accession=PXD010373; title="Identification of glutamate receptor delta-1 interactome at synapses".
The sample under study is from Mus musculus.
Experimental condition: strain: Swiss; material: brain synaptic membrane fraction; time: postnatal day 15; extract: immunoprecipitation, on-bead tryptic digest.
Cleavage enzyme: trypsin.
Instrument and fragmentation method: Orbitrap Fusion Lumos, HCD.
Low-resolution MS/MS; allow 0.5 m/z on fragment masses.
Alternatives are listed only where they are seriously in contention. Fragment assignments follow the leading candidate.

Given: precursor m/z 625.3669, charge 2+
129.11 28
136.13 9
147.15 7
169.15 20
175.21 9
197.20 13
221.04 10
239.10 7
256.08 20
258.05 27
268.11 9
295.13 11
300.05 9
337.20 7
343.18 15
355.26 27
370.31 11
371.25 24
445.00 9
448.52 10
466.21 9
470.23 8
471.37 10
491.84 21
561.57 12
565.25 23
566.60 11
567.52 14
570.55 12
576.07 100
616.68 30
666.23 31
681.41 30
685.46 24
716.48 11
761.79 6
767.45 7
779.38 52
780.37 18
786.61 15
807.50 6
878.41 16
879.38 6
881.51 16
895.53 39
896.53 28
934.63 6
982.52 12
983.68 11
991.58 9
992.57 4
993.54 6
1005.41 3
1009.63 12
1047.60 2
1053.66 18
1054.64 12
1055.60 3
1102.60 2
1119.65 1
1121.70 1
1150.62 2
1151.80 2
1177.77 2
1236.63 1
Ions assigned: 147.15 -> y(1) +K, 685.46 -> y(6), 343.18 -> y(6) 2+, 895.53 -> y(8) +PL, 448.52 -> y(8) 2+, 982.52 -> y(9) +S, 491.84 -> y(9) 2+, 1053.66 -> y(10) +A, 1150.62 -> y(11) +P, 576.07 -> y(11) 2+, 197.20 -> b(2) +VP, 268.11 -> b(3) +A, 355.26 -> b(4) +S, 565.25 -> b(6) +PL, 129.11 -> y(1)-H2O, 337.20 -> b(4)-H2O, 169.15 -> a(2), 616.68 -> precursor-H2O 2+, 896.53 -> y(8) isotope, 1054.64 -> y(10) isotope, 1151.80 -> y(11) isotope
Candidates:
1. VPASPLPGLDRK, probability 99%
Modifications: none
Molecular formula: C56H96N16O16
Calculated monoisotopic mass: 1248.7190 Da
Error: +0.2 ppm
Matched intensity: 47%
From protein: Serine/threonine-protein kinase MARK2 (Mark2, Q05512)
Position in protein: 450-461
Taxon: Mus musculus
Neutral mass: 1248.719 Da
Order taken from the database: P5-L6, P7-R11